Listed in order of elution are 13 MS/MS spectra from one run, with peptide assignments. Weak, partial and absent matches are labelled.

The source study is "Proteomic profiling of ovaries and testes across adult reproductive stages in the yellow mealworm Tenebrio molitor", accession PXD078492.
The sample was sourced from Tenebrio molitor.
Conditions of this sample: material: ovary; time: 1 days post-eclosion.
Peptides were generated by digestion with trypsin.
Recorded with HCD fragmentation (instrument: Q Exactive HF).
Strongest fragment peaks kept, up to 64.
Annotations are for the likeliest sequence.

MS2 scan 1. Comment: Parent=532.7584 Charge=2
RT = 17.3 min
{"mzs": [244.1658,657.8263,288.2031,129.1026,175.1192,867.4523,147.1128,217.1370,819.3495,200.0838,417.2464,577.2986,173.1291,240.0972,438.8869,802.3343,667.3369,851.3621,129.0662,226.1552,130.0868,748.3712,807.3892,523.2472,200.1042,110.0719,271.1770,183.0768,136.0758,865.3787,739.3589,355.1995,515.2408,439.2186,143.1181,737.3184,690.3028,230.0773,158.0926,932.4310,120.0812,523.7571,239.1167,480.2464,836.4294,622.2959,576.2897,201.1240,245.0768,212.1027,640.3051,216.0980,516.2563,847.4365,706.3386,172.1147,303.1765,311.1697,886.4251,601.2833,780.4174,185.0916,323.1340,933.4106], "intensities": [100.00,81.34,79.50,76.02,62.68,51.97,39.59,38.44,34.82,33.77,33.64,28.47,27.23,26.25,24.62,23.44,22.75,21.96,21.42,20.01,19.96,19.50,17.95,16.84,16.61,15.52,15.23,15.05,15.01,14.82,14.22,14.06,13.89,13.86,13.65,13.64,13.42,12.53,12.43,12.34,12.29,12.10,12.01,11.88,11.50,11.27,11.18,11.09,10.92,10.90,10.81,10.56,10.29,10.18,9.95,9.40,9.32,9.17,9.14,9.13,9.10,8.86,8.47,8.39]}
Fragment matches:
y1 147.1128
y2 244.1658
y5 577.2986
y6 706.3386
y7 807.3892
y1-H2O 129.1026
y1-NH3 130.0868
y2-H2O 226.1552
y3-H2O 355.1995
b2-H2O 239.1167
b2-NH3 240.0972
b7-H2O 802.3343
parent-H2O^2 523.2472
F immonium 120.0812
Call: QQTEGFEPK at M+1
Conf.: 99%
Lower-ranked matches: -
Bonds covered: 5 of 8 | Measured neutral mass: 1063.502 Da (M+1 peak)

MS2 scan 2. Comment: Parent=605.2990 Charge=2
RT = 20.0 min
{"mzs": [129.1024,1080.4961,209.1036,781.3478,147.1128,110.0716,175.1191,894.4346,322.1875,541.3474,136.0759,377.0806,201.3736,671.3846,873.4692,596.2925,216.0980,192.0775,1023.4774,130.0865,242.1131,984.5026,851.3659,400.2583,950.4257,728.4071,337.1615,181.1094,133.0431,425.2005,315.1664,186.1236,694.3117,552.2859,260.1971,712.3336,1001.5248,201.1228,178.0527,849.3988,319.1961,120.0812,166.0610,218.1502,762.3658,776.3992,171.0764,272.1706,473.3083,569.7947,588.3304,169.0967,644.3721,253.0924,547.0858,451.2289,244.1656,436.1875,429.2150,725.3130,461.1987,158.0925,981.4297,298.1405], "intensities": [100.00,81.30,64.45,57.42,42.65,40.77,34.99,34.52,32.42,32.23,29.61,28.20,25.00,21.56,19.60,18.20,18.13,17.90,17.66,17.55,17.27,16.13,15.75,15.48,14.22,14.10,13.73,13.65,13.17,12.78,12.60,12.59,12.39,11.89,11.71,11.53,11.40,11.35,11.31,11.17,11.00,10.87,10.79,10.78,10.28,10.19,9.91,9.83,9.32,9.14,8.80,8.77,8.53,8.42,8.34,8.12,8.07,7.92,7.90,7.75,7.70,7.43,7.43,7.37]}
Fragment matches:
y1 147.1128
y3 436.1875
y5 712.3336
y6 849.3988
y6^2 425.2005
y1-H2O 129.1024
y1-NH3 130.0865
b2-H2O 171.0764
b3-H2O 242.1131
H immonium 110.0716
C(cam) immonium 133.0431
Y immonium 136.0759
Call: STAVHYIC(+57.02)EK at M+2
Conf.: 60%
Lower-ranked matches: something else [40%]
Measured neutral mass: 1208.583 Da (M+2 peak)

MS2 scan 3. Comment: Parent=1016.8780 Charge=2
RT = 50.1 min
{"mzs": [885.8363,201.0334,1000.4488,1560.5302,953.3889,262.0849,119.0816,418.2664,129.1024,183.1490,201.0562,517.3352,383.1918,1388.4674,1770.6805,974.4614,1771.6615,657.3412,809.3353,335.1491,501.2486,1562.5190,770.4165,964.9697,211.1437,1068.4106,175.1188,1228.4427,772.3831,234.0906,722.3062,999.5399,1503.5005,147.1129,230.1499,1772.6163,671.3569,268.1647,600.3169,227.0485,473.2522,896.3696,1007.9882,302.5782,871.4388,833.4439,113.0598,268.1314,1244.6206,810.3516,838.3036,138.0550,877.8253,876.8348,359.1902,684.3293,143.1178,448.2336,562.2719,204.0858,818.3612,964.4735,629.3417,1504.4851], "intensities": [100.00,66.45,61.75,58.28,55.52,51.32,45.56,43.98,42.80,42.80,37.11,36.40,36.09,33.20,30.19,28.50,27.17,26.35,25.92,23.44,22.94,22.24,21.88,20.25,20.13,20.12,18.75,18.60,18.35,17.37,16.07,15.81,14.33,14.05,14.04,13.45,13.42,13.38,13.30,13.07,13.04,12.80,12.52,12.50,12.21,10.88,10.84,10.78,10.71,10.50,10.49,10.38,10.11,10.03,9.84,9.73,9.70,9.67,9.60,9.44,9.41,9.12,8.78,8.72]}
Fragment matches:
y1 175.1188
y2 335.1491
y3 448.2336
y4 562.2719
y5 722.3062
y6 809.3353
y7 896.3696
y8 953.3889
y9 1068.4106
y10 1228.4427
y11 1388.4674
y12 1503.5005
y13 1560.5302
y15 1770.6805
y15^2 885.8363
b2 262.0849
y15-H2O^2 876.8348
a2 234.0906
int PLG 268.1647
int PLGD 383.1918
Call: TC(+57.02)PLGDC(+57.02)C(+57.02)DGSSC(+57.02)NIC(+57.02)R at M+1
Conf.: 99%
Lower-ranked matches: -
Bonds covered: 14 of 16 | Measured neutral mass: 2031.741 Da (M+1 peak)

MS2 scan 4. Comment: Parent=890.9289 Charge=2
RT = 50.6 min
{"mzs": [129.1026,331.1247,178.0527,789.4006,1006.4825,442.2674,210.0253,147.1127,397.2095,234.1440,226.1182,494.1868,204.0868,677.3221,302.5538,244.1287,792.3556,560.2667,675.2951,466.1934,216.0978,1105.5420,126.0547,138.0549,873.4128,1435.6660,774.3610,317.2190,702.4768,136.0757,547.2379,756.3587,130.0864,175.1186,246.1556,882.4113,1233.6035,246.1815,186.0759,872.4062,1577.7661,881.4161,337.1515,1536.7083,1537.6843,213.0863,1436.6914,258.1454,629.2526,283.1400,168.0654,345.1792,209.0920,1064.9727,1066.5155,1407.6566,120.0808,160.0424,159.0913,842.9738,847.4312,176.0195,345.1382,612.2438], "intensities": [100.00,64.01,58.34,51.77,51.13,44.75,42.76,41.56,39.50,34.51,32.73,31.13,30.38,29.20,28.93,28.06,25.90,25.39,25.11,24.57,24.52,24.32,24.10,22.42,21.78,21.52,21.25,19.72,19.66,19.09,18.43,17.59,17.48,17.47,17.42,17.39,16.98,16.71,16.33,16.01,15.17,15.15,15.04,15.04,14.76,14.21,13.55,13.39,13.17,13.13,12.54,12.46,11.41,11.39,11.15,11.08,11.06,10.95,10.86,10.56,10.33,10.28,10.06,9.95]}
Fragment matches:
y1 147.1127
y2 246.1815
y3 317.2190
y6 677.3221
y7 792.3556
y9 1006.4825
y10 1105.5420
y11 1233.6035
y13 1435.6660
y14 1536.7083
b2 244.1287
b3 345.1792
b5 547.2379
b6 675.2951
b7 774.3610
y1-H2O 129.1026
y1-NH3 130.0864
b2-H2O 226.1182
b7-H2O 756.3587
parent-H2O^2 881.4161
int SDQ 331.1247
int QVTI 442.2674
Call: DKTSDQVTIDC(+57.02)AEAVK at M+1
Conf.: 99%
Lower-ranked matches: -
Bonds covered: 10 of 15 | Measured neutral mass: 1779.843 Da (M+1 peak)

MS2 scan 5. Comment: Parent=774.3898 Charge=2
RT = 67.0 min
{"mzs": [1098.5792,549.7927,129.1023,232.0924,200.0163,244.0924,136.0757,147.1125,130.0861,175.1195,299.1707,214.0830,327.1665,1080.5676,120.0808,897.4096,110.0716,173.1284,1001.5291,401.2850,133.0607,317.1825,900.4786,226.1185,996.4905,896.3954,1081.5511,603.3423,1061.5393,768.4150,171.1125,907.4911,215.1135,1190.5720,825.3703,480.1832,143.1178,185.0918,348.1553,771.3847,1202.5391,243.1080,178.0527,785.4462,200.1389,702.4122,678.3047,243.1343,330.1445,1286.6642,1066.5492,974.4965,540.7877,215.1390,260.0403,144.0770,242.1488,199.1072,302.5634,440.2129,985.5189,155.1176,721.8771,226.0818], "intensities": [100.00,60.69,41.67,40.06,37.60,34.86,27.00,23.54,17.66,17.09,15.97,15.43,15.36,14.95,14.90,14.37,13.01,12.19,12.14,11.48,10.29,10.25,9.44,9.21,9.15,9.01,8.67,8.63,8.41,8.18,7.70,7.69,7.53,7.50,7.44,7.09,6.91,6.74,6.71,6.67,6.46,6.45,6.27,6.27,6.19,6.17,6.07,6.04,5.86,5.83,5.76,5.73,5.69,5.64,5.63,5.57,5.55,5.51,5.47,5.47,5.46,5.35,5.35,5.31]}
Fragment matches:
y1 147.1125
y8 974.4965
y9 1061.5393
y10 1190.5720
b2 244.0924
y1-H2O 129.1023
y1-NH3 130.0861
y11-NH3 1286.6642
b2-H2O 226.0818
Call: DQLESNETQELIK at M+1
Conf.: 70%
Lower-ranked matches: something else [30%]
Measured neutral mass: 1546.765 Da (M+1 peak)

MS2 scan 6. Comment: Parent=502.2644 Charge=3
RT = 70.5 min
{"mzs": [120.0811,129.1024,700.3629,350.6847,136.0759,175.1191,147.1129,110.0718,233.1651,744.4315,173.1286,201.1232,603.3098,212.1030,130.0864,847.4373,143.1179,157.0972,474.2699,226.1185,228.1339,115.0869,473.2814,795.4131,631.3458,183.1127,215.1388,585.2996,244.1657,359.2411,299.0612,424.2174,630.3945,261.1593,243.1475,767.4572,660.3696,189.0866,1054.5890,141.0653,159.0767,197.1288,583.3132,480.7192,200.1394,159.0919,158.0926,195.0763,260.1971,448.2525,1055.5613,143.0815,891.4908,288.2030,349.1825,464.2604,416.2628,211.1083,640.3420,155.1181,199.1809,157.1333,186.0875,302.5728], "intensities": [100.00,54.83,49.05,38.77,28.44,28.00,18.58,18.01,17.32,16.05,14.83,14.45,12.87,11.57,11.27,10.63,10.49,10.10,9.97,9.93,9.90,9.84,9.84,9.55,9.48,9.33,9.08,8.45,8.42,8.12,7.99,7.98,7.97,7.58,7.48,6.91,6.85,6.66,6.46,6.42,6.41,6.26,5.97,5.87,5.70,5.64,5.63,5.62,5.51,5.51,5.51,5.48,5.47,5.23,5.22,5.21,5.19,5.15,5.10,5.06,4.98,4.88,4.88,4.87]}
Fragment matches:
y1 147.1129
b5 585.2996
y1-H2O 129.1024
y1-NH3 130.0864
y2-H2O 200.1394
y2-NH3 201.1232
b7-H2O 795.4131
W immonium 159.0919
Call: LRDEAVELSSWAK at M+1
Conf.: 60%
Lower-ranked matches: NLSSLLNKNEMNK [10%]; something else [30%]
Another sequence also explains some of the peaks.
Measured neutral mass: 1503.771 Da (M+1 peak)

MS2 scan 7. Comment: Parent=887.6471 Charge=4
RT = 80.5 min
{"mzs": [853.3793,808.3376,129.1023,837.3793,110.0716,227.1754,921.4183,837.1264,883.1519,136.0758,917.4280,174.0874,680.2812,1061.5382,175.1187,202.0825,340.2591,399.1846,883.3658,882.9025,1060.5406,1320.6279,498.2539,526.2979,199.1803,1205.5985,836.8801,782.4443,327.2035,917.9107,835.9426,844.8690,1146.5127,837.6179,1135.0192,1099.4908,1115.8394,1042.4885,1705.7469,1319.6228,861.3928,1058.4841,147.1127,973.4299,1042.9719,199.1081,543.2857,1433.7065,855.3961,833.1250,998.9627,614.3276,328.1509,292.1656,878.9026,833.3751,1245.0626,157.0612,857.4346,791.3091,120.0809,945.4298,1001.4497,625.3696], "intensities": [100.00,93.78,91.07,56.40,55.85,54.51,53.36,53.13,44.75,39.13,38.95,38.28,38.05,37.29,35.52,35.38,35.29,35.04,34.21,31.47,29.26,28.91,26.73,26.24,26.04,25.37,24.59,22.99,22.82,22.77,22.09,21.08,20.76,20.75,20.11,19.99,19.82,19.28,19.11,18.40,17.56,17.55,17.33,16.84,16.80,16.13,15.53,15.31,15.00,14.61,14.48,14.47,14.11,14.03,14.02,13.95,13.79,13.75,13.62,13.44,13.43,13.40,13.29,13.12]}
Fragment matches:
y1 175.1187
y6 680.2812
y7 808.3376
y8 921.4183
y9 1058.4841
y14 1705.7469
y14^2 853.3793
y15^2 917.4280
y16^2 998.9627
y17^2 1042.4885
y18^2 1099.4908
y19^2 1135.0192
y28^4 836.8801
b2 202.0825
b8 857.4346
b10 1146.5127
y7-NH3 791.3091
y14-NH3^2 844.8690
a2 174.0874
parent-NH3^4 882.9025
int PT 199.1081
int YK 292.1656
int PTK 327.2035
H immonium 110.0716
Y immonium 136.0758
y28^4+i 837.1264
y28^4+2i 837.3793
parent-NH3^4+i 883.1519
Call: NSPTKTDIC(+57.02)EMANSYKPC(+57.02)LYNHLQSSC(+57.02)GNR at M+2
Conf.: 90%
Lower-ranked matches: -
Bonds covered: 14 of 29 | Measured neutral mass: 3546.559 Da (M+2 peak)

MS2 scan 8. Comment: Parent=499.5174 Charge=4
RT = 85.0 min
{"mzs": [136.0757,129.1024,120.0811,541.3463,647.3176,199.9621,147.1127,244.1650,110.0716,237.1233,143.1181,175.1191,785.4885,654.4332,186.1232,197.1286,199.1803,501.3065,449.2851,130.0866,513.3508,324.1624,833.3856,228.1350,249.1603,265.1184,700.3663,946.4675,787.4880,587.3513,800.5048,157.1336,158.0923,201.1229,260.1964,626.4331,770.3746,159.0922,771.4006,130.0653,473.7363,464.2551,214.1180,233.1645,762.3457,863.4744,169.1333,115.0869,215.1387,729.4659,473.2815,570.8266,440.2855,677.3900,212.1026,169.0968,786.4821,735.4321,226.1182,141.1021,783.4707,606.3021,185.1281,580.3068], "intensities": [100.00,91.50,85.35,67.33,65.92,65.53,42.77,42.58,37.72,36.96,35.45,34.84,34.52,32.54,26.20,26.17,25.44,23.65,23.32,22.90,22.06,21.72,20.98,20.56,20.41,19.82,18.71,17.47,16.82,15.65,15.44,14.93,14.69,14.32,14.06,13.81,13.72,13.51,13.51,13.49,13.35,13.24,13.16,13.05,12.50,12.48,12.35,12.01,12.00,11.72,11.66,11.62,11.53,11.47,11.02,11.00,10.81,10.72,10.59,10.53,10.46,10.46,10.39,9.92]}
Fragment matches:
y1 147.1127
y5 647.3176
y5^2 324.1624
y6 762.3457
y7 833.3856
y8 946.4675
y8^2 473.7363
b5 541.3463
b6 654.4332
b7 783.4707
y1-H2O 129.1024
y1-NH3 130.0866
a5 513.3508
a6 626.4331
Y immonium 136.0757
Call: LRVTALETYLADPC(+57.02)KDK at M+2
Conf.: 99%
Lower-ranked matches: -
Bonds covered: 8 of 16 | Measured neutral mass: 1994.040 Da (M+2 peak)

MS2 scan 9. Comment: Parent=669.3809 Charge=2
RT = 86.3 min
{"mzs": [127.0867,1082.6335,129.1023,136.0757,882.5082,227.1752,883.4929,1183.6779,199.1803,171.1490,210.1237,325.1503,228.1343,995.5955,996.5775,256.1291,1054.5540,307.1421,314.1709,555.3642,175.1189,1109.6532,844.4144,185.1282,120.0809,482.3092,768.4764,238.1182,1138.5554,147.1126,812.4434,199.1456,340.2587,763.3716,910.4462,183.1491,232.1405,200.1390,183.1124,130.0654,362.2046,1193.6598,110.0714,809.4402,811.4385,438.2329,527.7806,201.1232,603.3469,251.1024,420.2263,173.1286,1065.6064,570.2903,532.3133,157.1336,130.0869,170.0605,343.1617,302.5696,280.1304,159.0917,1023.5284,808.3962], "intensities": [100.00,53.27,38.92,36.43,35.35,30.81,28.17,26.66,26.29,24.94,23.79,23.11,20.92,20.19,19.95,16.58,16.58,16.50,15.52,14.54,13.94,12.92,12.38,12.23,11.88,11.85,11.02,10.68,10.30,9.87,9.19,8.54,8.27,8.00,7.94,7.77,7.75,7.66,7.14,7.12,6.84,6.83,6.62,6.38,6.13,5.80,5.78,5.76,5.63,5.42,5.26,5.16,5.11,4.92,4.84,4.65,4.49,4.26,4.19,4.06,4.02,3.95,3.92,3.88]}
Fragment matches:
y1 175.1189
y8 844.4144
y10 1054.5540
y10^2 527.7806
b2 185.1282
b8 809.4402
a2 157.1336
Call: ALVPIDEAGLSPR
Conf.: 50%
Lower-ranked matches: something else [50%]
Measured neutral mass: 1336.747 Da

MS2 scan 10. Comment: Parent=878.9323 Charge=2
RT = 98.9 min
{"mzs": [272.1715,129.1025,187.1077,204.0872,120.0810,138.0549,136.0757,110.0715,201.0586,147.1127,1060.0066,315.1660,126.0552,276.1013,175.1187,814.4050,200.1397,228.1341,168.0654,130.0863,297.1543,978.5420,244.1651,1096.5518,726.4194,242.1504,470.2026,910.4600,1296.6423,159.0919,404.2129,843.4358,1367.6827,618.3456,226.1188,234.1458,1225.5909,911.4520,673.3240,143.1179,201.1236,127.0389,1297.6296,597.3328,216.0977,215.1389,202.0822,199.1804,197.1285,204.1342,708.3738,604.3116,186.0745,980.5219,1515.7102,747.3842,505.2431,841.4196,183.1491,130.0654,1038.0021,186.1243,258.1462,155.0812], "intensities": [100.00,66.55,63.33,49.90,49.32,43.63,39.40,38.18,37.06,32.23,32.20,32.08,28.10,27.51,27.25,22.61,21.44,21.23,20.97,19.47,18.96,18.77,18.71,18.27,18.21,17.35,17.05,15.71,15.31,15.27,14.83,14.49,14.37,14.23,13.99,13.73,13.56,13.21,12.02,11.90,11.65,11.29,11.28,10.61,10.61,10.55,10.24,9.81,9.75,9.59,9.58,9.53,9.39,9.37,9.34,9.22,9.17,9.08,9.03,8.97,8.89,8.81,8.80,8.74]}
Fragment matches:
y1 147.1127
y4 404.2129
y6 618.3456
y7 747.3842
y8 910.4600
y10 1096.5518
y11 1225.5909
y12 1296.6423
y13 1367.6827
b3 276.1013
y1-H2O 129.1025
y1-NH3 130.0863
y2-H2O 258.1462
Y immonium 136.0757
Call: SGMLAAESVYETIGAEK at M+1
Conf.: 99%
Lower-ranked matches: -
Bonds covered: 10 of 16 | Measured neutral mass: 1755.850 Da (M+1 peak)

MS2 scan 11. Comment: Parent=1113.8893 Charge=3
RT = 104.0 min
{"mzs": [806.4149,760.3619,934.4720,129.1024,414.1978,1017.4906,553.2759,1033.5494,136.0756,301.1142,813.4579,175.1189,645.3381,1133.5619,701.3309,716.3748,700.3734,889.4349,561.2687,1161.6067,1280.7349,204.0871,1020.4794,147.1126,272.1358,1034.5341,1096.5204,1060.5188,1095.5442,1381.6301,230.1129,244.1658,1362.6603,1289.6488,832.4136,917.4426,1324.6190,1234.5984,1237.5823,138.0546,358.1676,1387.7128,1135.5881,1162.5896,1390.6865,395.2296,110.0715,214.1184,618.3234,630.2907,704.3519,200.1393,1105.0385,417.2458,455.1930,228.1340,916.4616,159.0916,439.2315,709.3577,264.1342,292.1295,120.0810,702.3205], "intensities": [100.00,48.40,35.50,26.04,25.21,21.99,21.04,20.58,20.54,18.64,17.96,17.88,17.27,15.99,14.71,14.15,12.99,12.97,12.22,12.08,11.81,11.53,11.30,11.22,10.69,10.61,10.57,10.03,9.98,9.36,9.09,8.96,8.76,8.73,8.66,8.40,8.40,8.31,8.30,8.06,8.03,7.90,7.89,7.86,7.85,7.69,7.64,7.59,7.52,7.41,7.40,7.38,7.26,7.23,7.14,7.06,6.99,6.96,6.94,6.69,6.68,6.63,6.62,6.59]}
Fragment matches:
y1 175.1189
y3 439.2315
y4 553.2759
y6 709.3577
y7 806.4149
y8 934.4720
y9 1033.5494
y10 1161.6067
y11 1289.6488
y12 1390.6865
b2 272.1358
b5 645.3381
b6 760.3619
b8 1020.4794
b9 1133.5619
b10 1234.5984
b11 1362.6603
y8-H2O 916.4616
y8-NH3 917.4426
int QV-CO 200.1393
int VN 214.1184
int QV 228.1340
int TQ 230.1129
Y immonium 136.0756
Call: RDPLYDPYLTQQTQDLTQQVQPGVNTYR at M+2
Conf.: 98%
Lower-ranked matches: -
Bonds covered: 17 of 27 | Measured neutral mass: 3338.646 Da (M+2 peak)

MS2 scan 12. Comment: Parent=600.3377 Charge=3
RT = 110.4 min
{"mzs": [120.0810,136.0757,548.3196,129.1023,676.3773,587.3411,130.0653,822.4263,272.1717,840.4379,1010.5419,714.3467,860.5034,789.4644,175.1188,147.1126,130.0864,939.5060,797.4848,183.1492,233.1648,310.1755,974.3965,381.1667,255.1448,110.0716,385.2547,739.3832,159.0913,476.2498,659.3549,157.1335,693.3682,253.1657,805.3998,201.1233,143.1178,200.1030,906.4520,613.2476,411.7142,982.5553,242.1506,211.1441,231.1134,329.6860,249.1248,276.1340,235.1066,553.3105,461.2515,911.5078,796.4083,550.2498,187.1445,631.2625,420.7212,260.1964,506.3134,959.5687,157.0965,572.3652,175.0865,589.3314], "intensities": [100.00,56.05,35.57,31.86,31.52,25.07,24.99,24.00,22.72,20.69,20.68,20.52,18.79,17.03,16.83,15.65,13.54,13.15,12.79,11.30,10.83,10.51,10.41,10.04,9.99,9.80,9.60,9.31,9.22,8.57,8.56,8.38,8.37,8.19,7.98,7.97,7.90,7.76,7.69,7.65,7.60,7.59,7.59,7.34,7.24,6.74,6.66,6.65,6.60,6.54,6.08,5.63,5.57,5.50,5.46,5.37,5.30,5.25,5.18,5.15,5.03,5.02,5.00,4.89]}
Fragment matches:
y1 175.1188
y2 272.1717
y3 385.2547
y4 548.3196
y5 676.3773
y6 789.4644
y7 860.5034
y8 959.5687
b4 553.3105
b5 739.3832
b6 840.4379
b6^2 420.7212
b7 939.5060
b8 1010.5419
y2-NH3 255.1448
y5-NH3 659.3549
b2-NH3 253.1657
b6-H2O 822.4263
b6-H2O^2 411.7142
b7-H2O^2 461.2515
a7 911.5078
int IP-CO 183.1492
int TV 201.1233
int IP 211.1441
int LQ 242.1506
int ALQY 476.2498
Y immonium 136.0757
W immonium 159.0913
Call: LRPE(+57.02)WTVALQYIPR
Conf.: 50%
Lower-ranked matches: (+57.02)-LRPEWTVALQYIPR [15%]; something else [35%]
The fragments leave the site open.
Measured neutral mass: 1797.991 Da

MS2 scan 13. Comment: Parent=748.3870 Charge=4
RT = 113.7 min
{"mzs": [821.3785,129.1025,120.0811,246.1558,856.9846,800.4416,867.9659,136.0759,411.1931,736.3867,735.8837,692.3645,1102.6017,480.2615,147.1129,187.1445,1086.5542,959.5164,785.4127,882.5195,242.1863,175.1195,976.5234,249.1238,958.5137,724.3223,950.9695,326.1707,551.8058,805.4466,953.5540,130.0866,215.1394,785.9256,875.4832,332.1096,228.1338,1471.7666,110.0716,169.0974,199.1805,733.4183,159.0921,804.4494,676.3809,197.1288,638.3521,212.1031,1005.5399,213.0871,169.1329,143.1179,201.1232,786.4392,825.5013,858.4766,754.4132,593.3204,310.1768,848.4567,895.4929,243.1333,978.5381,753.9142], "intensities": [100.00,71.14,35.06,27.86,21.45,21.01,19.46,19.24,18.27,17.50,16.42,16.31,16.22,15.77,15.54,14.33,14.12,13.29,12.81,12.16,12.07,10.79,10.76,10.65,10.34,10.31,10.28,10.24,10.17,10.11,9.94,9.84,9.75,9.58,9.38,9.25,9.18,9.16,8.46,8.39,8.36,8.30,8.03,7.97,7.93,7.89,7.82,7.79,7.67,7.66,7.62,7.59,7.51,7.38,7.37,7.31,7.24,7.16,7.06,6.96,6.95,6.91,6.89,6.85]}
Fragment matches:
y1 147.1129
y2 310.1768
y6 692.3645
y7 805.4466
y10 1086.5542
y11^2 593.3204
y14^2 735.8837
y15^2 785.4127
y18^2 950.9695
b4 480.2615
b6 676.3809
b8 804.4494
b9 875.4832
b10 976.5234
y1-H2O 129.1025
y1-NH3 130.0866
b8-H2O 786.4392
b10-H2O 958.5137
b10-NH3 959.5164
int VGA 228.1338
int PDL 326.1707
int SDE 332.1096
H immonium 110.0716
F immonium 120.0811
Y immonium 136.0759
y14^2+i 736.3867
Call: KFGFPVGAATLSDEVGLDVGSHIGPDLYK at M+1
Conf.: 99%
Lower-ranked matches: -
Bonds covered: 14 of 28 | Measured neutral mass: 2989.519 Da (M+1 peak)